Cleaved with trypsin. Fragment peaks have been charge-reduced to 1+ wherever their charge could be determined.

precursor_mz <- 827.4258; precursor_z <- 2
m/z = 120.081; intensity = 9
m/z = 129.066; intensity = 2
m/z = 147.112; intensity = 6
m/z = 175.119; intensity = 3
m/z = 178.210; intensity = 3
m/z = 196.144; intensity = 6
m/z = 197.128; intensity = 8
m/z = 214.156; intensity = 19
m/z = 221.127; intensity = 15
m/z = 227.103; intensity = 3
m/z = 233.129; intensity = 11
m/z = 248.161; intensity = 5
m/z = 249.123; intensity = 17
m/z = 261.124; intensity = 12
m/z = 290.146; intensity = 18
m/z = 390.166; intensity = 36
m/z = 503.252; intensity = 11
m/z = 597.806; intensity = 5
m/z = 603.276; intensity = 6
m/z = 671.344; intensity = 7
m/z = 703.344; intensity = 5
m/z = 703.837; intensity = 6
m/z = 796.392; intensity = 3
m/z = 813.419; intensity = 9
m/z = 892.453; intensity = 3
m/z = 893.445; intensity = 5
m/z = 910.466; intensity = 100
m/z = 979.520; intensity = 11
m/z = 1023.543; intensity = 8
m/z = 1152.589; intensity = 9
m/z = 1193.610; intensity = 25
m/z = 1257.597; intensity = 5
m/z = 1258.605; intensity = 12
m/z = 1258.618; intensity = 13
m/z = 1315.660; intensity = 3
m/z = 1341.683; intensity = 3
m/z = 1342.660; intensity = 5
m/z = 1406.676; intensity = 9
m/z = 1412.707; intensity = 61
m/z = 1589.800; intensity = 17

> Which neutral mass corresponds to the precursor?
1652.837 Da. Working: subtract the proton mass 1.00728 from the m/z, then multiply by 2.

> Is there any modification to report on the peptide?
Yes, this peptide carries deamidation on N12.

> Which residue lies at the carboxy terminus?
Arginine (R)

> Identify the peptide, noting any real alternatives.
QIPYELPPLPTN[+0.9840]DR (0.98)

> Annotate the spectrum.
y(1) 175.119; y(2) 290.146; y(5) 603.276; y(7) 813.419; y(8) 910.466; y(9) 1023.543; y(10) 1152.589; y(11) 1315.660; y(12) 1412.707; y(7)-NH3 796.392; y(8)-H2O 892.453; y(8)-NH3 893.445; a(2) 214.156; internal-PY-CO 233.129; internal-PY 261.124; internal-PYE 390.166; internal-IPYE 503.252

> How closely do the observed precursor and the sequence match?
Theoretical m/z 827.4278; mass error -2.4 ppm.